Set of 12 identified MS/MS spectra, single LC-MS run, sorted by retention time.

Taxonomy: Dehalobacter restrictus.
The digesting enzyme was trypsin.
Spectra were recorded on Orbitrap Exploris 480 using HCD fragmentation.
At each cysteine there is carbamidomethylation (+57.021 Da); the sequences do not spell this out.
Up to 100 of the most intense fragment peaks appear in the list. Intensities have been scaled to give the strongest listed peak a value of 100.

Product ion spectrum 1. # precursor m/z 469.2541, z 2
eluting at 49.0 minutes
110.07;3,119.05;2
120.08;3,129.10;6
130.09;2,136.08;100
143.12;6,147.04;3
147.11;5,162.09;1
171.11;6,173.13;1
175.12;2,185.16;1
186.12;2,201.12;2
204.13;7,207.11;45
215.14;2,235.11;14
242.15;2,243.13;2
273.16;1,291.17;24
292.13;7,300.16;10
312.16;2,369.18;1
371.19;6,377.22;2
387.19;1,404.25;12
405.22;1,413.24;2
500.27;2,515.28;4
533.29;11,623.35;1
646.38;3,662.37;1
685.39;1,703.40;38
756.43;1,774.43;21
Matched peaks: Imm-Y 136.08 | a2 207.11 | y7 703.40 | y3 291.17 | y8 774.43 | b2 235.11 | y4 404.25 | y5 533.29 | int. GIE 300.16 | b3 292.13 | y2 204.13 | int. GI-CO 143.12 | int. GI 171.11 | y1-H2O 129.10 | int. AGIE 371.19 | y1 147.11 | y5-H2O 515.28 | y6 646.38 | int. IE 243.13 | y1-NH3 130.09 | int. GIEI 413.24 | int. IS 201.12 | int. IE-CO 215.14 | y2-H2O 186.12 | int. AGI 242.15 | y3-H2O 273.16 | y7-H2O 685.39 | int. EISG 387.19 | int. IS-CO 173.13 | y8-H2O 756.43
Likeliest peptide: YAGIEISGK
Conf.: 99%
Also possible: none found
Modifications: none; Precursor error: +2.1 ppm; Neutral mass: 936.494 Da

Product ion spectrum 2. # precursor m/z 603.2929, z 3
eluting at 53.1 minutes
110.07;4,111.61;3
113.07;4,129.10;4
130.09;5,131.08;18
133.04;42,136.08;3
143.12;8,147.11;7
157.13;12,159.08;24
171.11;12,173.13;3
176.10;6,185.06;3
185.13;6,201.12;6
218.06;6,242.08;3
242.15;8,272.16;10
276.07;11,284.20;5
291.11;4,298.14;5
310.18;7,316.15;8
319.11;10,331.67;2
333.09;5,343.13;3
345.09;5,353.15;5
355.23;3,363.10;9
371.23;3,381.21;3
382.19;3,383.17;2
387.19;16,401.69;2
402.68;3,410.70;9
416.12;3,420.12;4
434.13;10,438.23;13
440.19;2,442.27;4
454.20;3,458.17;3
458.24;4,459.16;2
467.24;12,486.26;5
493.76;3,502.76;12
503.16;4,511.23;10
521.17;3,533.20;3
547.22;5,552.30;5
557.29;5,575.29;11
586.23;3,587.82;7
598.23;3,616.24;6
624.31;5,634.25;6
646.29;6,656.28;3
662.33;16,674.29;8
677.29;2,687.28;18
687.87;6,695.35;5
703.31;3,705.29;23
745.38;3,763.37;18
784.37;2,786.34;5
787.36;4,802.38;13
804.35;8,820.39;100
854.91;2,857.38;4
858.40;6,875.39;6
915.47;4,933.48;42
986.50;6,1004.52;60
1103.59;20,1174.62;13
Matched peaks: y8 820.39 | y10 1004.52 | y9 933.48 | Imm-C(cam) 133.04 | b2 159.08 | b7 705.29 | y11 1103.59 | a2 131.08 | y7 763.37 | b7-H2O 687.28 | int. DSLA 387.19 | y6 662.33 | y4 438.23 | y8-H2O 802.38 | y12 1174.62 | y10++ 502.76 | y9++ 467.24 | int. LA-CO 157.13 | int. AV 171.11 | y5 575.29 | int. CD 276.07 | b3 319.11 | b4 434.13 | int. SLA 272.16 | y8++ 410.70 | int. CDS 363.10 | b8 804.35 | int. DSL 316.15 | int. AVA 242.15 | int. AV-CO 143.12 | y2 310.18 | y12++ 587.82 | y1 147.11 | b6 634.25 | int. SL 201.12 | b6-H2O 616.24 | b9 875.39 | y14++ 687.87 | int. GC 218.06 | y10-H2O 986.50 | int. LA 185.13 | int. GCD 333.09 | y11++ 552.30 | int. CDS-H2O 345.09 | int. DSL-H2O 298.14 | b8-H2O 786.34 | y1-NH3 130.09 | int. LAV 284.20 | b9-H2O 857.38 | y9-H2O 915.47 | a3 291.11 | int. GCDS 420.12 | y1-H2O 129.10 | y9-H2O++ 458.24 | Imm-H 110.07 | b5-H2O 503.16 | int. SL-CO 173.13 | y10-H2O++ 493.76 | int. LAVA 355.23 | y15++ 745.38 | int. SLAV 371.23 | Imm-Y 136.08 | y3 381.21 | b5 521.17 | b4-H2O 416.12 | y7++ 382.19 | int. GTSH 383.17 | a7 677.29 | y6++ 331.67 | y8-H2O++ 401.69
Likeliest peptide: TGCDSLAVAIGTSHGAYK
Conf.: 99%
Also possible: none found
Modifications: only the fixed ones; Precursor error: -0.1 ppm; Neutral mass: 1806.857 Da

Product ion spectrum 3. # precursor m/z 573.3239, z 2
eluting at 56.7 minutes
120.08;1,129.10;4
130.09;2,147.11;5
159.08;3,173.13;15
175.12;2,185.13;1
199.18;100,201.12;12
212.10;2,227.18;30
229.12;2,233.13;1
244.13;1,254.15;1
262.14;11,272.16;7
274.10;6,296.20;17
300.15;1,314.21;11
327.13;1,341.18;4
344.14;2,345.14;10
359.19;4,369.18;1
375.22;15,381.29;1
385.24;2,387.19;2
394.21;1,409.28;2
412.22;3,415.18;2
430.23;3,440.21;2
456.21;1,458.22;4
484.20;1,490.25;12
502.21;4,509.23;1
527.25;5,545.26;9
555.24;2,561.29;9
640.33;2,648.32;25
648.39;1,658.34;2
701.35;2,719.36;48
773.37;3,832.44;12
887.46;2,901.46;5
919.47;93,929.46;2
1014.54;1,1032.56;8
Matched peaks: a2 199.18 | y9 919.47 | y7 719.36 | b2 227.18 | y6 648.32 | b3-H2O 296.20 | int. IS-CO 173.13 | y3 375.22 | y4 490.25 | int. IS 201.12 | y8 832.44 | y2 262.14 | b3 314.21 | int. ASAD 345.14 | y5 561.29 | y10 1032.56 | int. SIA 272.16 | int. SAD 274.10 | y1 147.11 | y9-H2O 901.46 | y1-H2O 129.10 | int. SIAS 359.19 | int. AS 159.08 | y7-H2O 701.35 | y1-NH3 130.09 | int. DL 229.12 | int. SADL 387.19 | int. ISIA 385.24 | int. ADLD 415.18 | int. DLD 344.14 | b4-H2O 409.28 | int. ADL 300.15 | int. IA 185.13 | int. SIA-H2O 254.15 | y2-H2O 244.13 | y10-H2O 1014.54
Likeliest peptide: IISIASADLDK
Conf.: 99%
Also possible: none found
Modifications: none; Precursor error: -0.6 ppm; Neutral mass: 1144.633 Da

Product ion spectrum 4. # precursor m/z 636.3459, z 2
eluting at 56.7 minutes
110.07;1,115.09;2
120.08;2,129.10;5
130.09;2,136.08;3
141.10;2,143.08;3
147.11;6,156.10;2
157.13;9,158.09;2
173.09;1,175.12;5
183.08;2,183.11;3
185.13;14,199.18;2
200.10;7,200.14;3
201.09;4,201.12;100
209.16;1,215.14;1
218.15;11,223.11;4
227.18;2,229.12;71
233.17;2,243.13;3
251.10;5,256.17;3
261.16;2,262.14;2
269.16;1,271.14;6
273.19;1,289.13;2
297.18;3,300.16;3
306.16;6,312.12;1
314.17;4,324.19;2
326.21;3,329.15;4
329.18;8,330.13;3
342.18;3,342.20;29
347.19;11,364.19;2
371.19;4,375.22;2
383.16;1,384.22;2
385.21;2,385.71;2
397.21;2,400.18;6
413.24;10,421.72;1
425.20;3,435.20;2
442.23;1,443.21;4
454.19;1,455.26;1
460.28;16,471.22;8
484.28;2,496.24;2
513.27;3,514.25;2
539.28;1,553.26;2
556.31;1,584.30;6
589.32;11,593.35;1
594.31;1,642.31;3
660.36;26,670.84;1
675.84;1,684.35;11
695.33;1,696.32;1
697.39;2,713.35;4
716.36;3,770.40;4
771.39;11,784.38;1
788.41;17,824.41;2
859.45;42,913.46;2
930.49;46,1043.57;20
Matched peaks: a2 201.12 | b2 229.12 | y9 930.49 | y8 859.45 | b3 342.20 | y6 660.36 | y10 1043.57 | y7 788.41 | y4 460.28 | int. LA 185.13 | y2 218.15 | y3 347.19 | y5 589.32 | y7-NH3 771.39 | b4 413.24 | int. LA-CO 157.13 | y3-H2O 329.18 | int. AQ 200.10 | int. AAQ 271.14 | y1 147.11 | int. AQAE 400.18 | y1-H2O 129.10 | int. AE 201.09 | y7-H2O 770.40 | int. AEI 314.17 | int. QAE 329.15 | int. AEIE 443.21 | int. LAA 256.17 | int. AAQA 342.18 | int. EI 243.13 | int. AA 143.08 | y2-H2O 200.14 | int. IL-CO 199.18 | y1-NH3 130.09 | b5 484.28 | int. AA-CO 115.09 | b3-H2O 324.19 | int. AE-H2O 183.08 | y7-H2O++ 385.71 | int. LAAQ 384.22 | y9-NH3 913.46 | int. IL 227.18 | int. AE-CO 173.09 | int. QAEI 442.23 | y8-NH3++ 421.72 | int. EI-CO 215.14
Likeliest peptide: DILAAQAEIEAK
Conf.: 99%
Also possible: none found
Modifications: none; Precursor error: +0.3 ppm; Neutral mass: 1270.677 Da

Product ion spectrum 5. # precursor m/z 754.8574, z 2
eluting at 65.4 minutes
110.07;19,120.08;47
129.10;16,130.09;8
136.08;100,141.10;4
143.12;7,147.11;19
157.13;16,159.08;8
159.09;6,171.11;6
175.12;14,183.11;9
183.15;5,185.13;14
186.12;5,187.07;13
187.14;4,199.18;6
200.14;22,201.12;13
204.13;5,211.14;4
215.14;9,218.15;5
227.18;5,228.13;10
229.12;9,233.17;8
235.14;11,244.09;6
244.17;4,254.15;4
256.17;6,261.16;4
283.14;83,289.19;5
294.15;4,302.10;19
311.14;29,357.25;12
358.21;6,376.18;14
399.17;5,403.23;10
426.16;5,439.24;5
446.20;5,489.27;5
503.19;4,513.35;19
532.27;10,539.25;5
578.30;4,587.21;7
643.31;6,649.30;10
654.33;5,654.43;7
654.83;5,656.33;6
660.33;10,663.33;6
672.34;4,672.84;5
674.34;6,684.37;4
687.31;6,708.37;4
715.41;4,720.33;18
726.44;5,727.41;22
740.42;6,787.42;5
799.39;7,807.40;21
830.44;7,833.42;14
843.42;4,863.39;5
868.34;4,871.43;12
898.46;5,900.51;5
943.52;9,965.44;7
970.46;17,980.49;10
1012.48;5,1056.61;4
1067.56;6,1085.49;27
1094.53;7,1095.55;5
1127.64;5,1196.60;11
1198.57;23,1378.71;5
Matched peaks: Imm-F 120.08 | b3 302.10 | y1 147.11 | y6 720.33 | y1-H2O 129.10 | y7 833.42 | y3 376.18 | b2 187.07 | y8 980.49 | y5 649.30 | a2 159.08 | y1-NH3 130.09 | y9 1094.53 | y4 489.27 | y9-NH3++ 539.25
Likeliest peptide: GEDLNFLACINDK
Conf.: 99%
Also possible: none found
Modifications: only the fixed ones; Precursor error: +1.7 ppm; Neutral mass: 1507.700 Da

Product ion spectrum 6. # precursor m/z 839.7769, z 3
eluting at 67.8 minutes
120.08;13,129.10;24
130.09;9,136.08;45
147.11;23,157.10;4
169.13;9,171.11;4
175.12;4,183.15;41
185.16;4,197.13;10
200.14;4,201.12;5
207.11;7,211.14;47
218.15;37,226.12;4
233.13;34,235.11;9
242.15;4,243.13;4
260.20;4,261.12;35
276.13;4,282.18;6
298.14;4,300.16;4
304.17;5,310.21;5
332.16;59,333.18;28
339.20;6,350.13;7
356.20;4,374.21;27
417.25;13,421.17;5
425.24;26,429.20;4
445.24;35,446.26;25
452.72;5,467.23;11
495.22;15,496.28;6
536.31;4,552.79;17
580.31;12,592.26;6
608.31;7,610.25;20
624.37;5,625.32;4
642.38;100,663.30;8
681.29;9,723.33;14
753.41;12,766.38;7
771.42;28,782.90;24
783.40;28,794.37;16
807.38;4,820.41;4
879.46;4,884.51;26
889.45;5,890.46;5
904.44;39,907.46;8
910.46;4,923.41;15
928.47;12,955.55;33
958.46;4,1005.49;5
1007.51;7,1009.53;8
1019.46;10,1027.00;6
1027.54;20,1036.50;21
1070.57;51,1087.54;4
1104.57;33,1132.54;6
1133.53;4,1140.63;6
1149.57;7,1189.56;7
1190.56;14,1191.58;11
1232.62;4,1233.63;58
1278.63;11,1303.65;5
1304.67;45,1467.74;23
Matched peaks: y10 1104.57 | y1-H2O 129.10 | y1 147.11 | b12 1027.54 | y10++ 552.79 | Imm-F 120.08 | b11 928.47 | y12 1278.63 | y1-NH3 130.09 | b12-H2O 1009.53 | y9 1007.51 | b13 1140.63 | y10-NH3 1087.54 | y2 260.20 | y4 536.31 | b11-H2O 910.46 | b3 242.15 | b2 171.11 | y17-H2O++ 879.46
Likeliest peptide: LGAGSAITAEGVLVSSPGTNQAFELK
Conf.: 90%
Also possible: none found
Modifications: none; Precursor error: -1.3 ppm; Neutral mass: 2516.309 Da
Likely also present: VGFALGQDGLMEGLNR, 2+, precursor 838.92. Ions: b2 157.10 | y1 175.12 | b3 304.17 | y8 889.45 | y10 1132.54 | y11 1189.56

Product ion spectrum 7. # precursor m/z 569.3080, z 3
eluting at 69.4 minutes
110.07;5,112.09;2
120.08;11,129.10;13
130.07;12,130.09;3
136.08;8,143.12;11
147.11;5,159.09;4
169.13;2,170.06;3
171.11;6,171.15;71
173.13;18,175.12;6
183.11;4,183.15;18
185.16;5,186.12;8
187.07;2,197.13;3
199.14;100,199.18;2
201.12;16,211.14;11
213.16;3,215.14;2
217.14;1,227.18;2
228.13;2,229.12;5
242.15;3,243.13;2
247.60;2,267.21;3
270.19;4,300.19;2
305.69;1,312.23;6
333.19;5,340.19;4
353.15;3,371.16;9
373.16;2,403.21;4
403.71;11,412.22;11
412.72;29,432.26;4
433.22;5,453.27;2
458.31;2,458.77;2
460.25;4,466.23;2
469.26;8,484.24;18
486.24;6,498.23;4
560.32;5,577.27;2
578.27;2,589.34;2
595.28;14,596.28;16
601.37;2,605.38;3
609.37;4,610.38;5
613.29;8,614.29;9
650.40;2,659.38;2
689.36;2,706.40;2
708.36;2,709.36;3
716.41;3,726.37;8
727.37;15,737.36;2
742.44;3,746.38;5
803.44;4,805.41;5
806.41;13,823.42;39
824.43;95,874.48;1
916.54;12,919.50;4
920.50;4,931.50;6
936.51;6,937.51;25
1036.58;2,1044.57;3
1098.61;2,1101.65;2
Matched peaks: a2 143.12 | Imm-F 120.08 | y1 175.12 | b2 171.11 | y10 931.50 | y3 333.19 | y5 560.32 | y8 803.44 | y4 432.26 | y7 716.41 | y11 1044.57 | b3 242.15 | Imm-R-NH3 112.09 | y6 659.38 | y9 874.48
Likeliest peptide: GIAAAFMLGASGVQVGTR
Conf.: 90%
Also possible: none found
Modifications: none; Precursor error: +2.4 ppm; Neutral mass: 1704.902 Da

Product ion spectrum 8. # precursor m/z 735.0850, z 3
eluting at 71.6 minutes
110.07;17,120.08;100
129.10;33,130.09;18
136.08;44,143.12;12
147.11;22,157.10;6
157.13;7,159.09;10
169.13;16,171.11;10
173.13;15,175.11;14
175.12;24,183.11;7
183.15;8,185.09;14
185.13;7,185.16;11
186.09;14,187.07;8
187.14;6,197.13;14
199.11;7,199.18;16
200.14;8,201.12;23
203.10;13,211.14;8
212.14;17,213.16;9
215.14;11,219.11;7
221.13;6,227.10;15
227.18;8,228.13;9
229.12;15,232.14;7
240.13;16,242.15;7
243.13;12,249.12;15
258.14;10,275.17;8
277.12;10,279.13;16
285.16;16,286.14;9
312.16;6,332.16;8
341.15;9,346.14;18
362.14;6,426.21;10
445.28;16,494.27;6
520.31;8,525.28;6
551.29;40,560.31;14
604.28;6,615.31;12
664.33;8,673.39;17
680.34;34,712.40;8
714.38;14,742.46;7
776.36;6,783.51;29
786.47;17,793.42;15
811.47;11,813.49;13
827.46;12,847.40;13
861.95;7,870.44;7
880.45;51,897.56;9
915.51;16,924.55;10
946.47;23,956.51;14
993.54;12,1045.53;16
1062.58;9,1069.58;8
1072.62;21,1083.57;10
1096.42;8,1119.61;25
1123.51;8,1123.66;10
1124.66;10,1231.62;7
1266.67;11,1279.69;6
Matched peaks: Imm-F 120.08 | Imm-Y 136.08 | y1-H2O 129.10 | y1 147.11 | y1-NH3 130.09 | b8 811.47 | y9 1083.57 | b9 924.55 | y4 520.31 | b2 200.14 | b7 712.40 | b2-NH3 183.11 | y11 1279.69
Likeliest peptide: KADQVIGVIPVDSIFTPIYK
Conf.: 90%
Also possible: none found
Modifications: none; Precursor error: +1.4 ppm; Neutral mass: 2202.233 Da
Likely also present: TTFGFEILDGIQK, 2+, precursor 734.89. Ions: b2 203.10 | y2 275.17 | y4 445.28 | y5 560.31 | y6 673.39 | y7 786.47 | y8 915.51 | y9 1062.58 | y10 1119.61 | y11 1266.67

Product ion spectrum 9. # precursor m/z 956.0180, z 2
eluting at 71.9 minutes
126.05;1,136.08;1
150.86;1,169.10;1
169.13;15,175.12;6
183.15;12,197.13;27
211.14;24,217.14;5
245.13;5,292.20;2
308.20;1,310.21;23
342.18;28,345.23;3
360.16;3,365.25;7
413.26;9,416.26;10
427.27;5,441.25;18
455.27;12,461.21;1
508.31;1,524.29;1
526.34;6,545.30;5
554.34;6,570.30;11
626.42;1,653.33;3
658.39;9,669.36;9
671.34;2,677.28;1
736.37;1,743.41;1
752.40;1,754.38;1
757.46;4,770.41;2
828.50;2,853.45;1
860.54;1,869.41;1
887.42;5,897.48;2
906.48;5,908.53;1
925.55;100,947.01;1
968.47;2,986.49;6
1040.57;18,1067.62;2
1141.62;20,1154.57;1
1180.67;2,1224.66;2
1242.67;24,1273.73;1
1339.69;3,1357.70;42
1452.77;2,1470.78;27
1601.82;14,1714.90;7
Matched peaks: y9 925.55 | y13 1357.70 | int. PLM 342.18 | b2 197.13 | y14 1470.78 | int. PL 211.14 | y12 1242.67 | b3 310.21 | y11 1141.62 | y10 1040.57 | b4 441.25 | a2 169.13 | y15 1601.82 | int. PLML 455.27 | int. PL-CO 183.15 | int. PLMLD 570.30 | y4 416.26 | y6 658.39 | b6 669.36 | a4 413.26 | y16 1714.90 | a5 526.34 | b9 986.49 | b5 554.34 | y1 175.12 | y5 545.30 | y17++ 906.48 | int. LM-CO 217.14 | int. LM 245.13 | y7 757.46 | y3 345.23 | y13-H2O 1339.69 | int. MLD 360.16 | b3-H2O 292.20 | y8 828.50 | int. PLMLDT 671.34 | y14-H2O 1452.77 | y17-H2O++ 897.48 | b7 770.41 | b9-H2O 968.47 | y12-H2O 1224.66 | parent-H2O++ 947.01 | y9-NH3 908.53 | b7-H2O 752.40 | b11 1154.57 | int. MLDT 461.21 | b8-H2O 853.45 | int. PA 169.10
Likeliest peptide: VPLMLDTTDPAVLEAGLR
Conf.: 99%
Also possible: none found
Modifications: none; Precursor error: +1.6 ppm; Neutral mass: 1910.021 Da

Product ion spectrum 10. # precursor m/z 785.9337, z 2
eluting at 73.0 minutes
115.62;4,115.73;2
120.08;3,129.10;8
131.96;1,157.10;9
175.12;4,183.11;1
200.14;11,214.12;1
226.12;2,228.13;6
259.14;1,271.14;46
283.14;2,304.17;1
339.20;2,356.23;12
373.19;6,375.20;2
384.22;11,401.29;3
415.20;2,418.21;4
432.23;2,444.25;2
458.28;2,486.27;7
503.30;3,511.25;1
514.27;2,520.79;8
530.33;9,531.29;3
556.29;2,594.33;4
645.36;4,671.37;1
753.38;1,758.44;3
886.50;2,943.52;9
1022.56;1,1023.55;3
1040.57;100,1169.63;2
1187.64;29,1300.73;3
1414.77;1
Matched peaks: y9 1040.57 | b3 271.14 | y10 1187.64 | a4 356.23 | int. NI-CO 200.14 | b4 384.22 | y8 943.52 | y4 530.33 | b2 157.10 | y9++ 520.79 | a2 129.10 | int. NI 228.13 | y1 175.12 | y10++ 594.33 | y5 645.36 | y11 1300.73 | a5 503.30 | y6 758.44 | Imm-F 120.08 | y9-NH3 1023.55 | b5 531.29 | y3 401.29 | int. PGQ 283.14 | int. NIF 375.20 | b5-NH3 514.27 | y7 886.50 | y10-H2O 1169.63 | y12 1414.77 | int. VN 214.12 | int. PGQID 511.25 | y9-H2O 1022.56
Likeliest peptide: GVNIFPGQIDELLR
Conf.: 99%
Also possible: none found
Modifications: none; Precursor error: +0.9 ppm; Neutral mass: 1569.853 Da

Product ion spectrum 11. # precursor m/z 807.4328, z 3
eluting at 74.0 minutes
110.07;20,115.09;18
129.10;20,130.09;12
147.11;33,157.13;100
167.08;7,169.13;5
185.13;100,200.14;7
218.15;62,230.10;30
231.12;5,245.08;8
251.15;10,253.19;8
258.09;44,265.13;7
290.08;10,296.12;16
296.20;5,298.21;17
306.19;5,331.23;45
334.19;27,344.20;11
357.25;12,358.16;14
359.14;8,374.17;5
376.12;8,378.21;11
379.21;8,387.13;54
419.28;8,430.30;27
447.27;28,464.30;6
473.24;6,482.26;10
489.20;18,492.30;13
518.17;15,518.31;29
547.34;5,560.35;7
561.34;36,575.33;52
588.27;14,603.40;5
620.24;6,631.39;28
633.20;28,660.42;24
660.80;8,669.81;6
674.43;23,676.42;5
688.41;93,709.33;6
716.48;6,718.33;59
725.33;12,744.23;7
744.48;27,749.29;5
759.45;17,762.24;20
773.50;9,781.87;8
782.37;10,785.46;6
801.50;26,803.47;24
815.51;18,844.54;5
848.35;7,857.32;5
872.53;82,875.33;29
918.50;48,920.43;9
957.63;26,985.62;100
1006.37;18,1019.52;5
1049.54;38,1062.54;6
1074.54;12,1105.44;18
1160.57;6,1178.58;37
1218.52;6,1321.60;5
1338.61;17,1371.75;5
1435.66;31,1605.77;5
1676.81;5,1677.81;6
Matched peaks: b2 185.13 | a2 157.13 | b10 985.62 | b9 872.53 | y2 218.15 | y12++ 718.33 | int. PCE 387.13 | int. PVHLAG 575.33 | y8 918.50 | y3 331.23 | int. PC 258.09 | y9 1049.54 | y10 1178.58 | y5 561.34 | y1 147.11 | y12 1435.66 | int. PC-CO 230.10 | int. PVHLA 518.31 | int. IPVH 447.27 | int. PCEMD 633.20 | b6 631.39 | int. PVH 334.19 | b7 744.48 | y4 430.30 | a10 957.63 | y7 803.47 | y6 674.43 | int. PCEMDE 762.24 | y1-H2O 129.10 | Imm-H 110.07 | int. MDEI 489.20 | b8 815.51 | y11 1338.61 | b3 298.21 | int. PCEM 518.17 | int. DEI 358.16 | y1-NH3 130.09 | int. IMV 344.20 | int. CE 290.08 | int. HL 251.15 | int. DE 245.08 | y11-H2O++ 660.80 | int. EMD 376.12 | int. HLAG 379.21 | y2-H2O 200.14 | y15 isotope 1677.81 | a7 716.48 | int. EIMV 473.24 | y12-H2O++ 709.33 | y11++ 669.81 | y7-H2O 785.46 | y10-H2O 1160.57 | a9 844.54 | b13 1371.75 | y15 1676.81 | a6 603.40 | int. MV 231.12 | y14 1605.77 | int. EIM 374.17
Likeliest peptide: AIIPVHLAGLPCEMDEIMVIAK
Conf.: 99%
Also possible: none found
Modifications: only the fixed ones; Precursor error: +3.6 ppm; Neutral mass: 2419.277 Da

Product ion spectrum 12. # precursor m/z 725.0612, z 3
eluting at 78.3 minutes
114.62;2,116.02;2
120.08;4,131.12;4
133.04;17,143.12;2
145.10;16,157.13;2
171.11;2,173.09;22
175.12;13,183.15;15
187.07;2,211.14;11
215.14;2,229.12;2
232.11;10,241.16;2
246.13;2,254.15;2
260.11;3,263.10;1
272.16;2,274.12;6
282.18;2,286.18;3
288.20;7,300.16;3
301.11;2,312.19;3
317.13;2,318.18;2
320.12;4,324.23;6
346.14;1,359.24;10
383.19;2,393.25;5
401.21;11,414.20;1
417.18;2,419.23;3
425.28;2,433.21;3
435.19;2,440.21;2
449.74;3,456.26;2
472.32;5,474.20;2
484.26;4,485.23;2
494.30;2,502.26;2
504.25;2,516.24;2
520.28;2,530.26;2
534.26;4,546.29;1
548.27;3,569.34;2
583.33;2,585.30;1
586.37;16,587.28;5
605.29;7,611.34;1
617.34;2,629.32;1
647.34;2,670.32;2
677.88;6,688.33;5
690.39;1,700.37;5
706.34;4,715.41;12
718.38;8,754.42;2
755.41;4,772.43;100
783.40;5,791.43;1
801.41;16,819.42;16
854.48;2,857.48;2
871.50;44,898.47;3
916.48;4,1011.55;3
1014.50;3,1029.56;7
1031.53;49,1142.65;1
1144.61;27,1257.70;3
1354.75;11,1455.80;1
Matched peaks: y7 772.43 | y9 1031.53 | y8 871.50 | y10 1144.61 | b2 173.09 | Imm-C(cam) 133.04 | a2 145.10 | y5 586.37 | b8 819.42 | b8-H2O 801.41 | int. PI-CO 183.15 | y1 175.12 | y6 715.41 | int. PI 211.14 | b4 401.21 | y12 1354.75 | y3 359.24 | int. CV-CO 232.11 | b7 718.38 | y2 288.20 | b6 605.29 | b10 1029.56 | int. LC 274.12 | y12++ 677.88 | int. PIL 324.23 | y4 472.32 | b6-H2O 587.28 | b7-H2O 700.37 | y7-NH3 755.41 | b9 916.48 | Imm-F 120.08 | int. PILC 484.26 | int. DFG 320.12 | int. LTP 312.19 | b10-H2O 1011.55 | b3 286.18 | y9-NH3 1014.50 | int. CV 260.11 | int. LDFG 433.21 | y11 1257.70 | b5 548.27 | b9-H2O 898.47 | int. ALD 300.16 | int. FGLT 419.23 | int. GLT 272.16 | y7-H2O 754.42 | a5 520.28 | int. LTPI 425.28 | int. LD 229.12 | y8-NH3 854.48 | int. GL 171.11 | int. GEN 301.11 | y5-NH3 569.34 | b5-H2O 530.26 | int. LT 215.14 | int. PILCV 583.33 | int. GL-CO 143.12 | b4-H2O 383.19 | int. FGL 318.18 | int. LC-CO 246.13 | int. CVG 317.13 | int. GLT-H2O 254.15 | int. GE 187.07 | int. GENL 414.20 | a7 690.39 | y13 1455.80 | int. DF 263.10 | a8 791.43 | b11 1142.65
Likeliest peptide: TALDFGLTPILCVGENLALR
Conf.: 99%
Also possible: none found
Modifications: only the fixed ones; Precursor error: +0.2 ppm; Neutral mass: 2172.162 Da